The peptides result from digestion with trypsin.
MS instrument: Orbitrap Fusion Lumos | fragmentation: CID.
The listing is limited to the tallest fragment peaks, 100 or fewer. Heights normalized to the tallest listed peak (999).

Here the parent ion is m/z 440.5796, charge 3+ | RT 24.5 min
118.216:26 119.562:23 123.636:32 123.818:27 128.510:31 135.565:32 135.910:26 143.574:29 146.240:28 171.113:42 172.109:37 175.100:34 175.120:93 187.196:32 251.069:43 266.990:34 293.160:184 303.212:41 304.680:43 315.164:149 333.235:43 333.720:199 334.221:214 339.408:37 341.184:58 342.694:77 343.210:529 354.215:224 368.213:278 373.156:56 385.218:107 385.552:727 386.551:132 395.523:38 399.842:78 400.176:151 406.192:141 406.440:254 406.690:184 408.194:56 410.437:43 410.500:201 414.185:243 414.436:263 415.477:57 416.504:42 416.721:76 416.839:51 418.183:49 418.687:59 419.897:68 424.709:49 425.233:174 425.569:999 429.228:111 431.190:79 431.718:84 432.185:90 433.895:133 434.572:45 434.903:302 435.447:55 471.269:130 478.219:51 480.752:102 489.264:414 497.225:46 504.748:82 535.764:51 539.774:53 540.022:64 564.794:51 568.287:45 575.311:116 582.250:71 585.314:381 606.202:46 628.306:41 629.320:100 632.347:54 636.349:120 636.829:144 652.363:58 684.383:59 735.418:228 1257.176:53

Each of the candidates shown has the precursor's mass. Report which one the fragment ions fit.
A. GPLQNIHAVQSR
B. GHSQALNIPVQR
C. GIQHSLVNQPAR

Choose C, GIQHSLVNQPAR.

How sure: confident
What each peak is:
- b2, 171.113
- y3++, 172.109
- y1, 175.120
- y5++, 293.160
- y6++, 342.694
- y3, 343.210
- b7++, 368.213
- b8-NH3++, 416.721
- b8++, 425.233
- p-H2O+++, 434.572
- p-NH3+++, 434.903
- y4, 471.269
- b9-NH3++, 480.752
- b9++, 489.264
- b11-NH3++, 564.794
- y5-NH3, 568.287
- y10++, 575.311
- y5, 585.314
- b6, 636.349
- y6, 684.383
- b7, 735.418